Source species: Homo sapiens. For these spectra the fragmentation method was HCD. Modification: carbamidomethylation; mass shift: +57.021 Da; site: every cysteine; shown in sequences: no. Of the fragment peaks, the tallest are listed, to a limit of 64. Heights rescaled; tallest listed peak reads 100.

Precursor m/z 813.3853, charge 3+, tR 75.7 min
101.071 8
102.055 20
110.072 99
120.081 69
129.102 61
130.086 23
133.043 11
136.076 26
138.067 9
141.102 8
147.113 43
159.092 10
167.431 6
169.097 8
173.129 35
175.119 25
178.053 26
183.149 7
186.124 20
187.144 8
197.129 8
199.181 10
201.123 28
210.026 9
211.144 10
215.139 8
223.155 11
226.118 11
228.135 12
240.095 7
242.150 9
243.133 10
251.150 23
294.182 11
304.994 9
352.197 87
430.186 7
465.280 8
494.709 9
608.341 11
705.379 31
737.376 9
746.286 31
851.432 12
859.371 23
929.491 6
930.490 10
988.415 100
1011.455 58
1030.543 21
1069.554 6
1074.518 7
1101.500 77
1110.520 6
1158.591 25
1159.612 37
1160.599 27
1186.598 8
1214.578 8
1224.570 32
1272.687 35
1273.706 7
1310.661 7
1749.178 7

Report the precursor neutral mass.
That works out to 2437.134 Da: (m/z − 1.00728) × 3.

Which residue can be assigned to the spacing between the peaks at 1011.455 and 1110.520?
The gap is 99.065, which matches valine (V), residue mass 99.068.

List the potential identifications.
{"ERGQCDLELINVCNENSLFK": 0.99}

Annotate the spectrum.
147.113 (y1), 294.182 (y2), 608.341 (y5), 737.376 (y6), 851.432 (y7), 1011.455 (y8), 1110.520 (y9), 1224.570 (y10), 746.286 (b6), 859.371 (b7), 430.186 (b7 2+), 988.415 (b8), 494.709 (b8 2+), 1101.500 (b9), 1214.578 (b10), 129.102 (y1-H2O), 130.086 (y1-NH3), 102.055 (a1), 101.071 (immonium Q), 120.081 (immonium F), 133.043 (immonium C(cam))

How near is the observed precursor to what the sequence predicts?
Calculated m/z 813.3861 implies an error of -1.0 ppm.

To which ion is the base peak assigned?
The peak at m/z 988.415 is assigned to b8, which represents the first 8 residues (ERGQCDLE), charge 1+.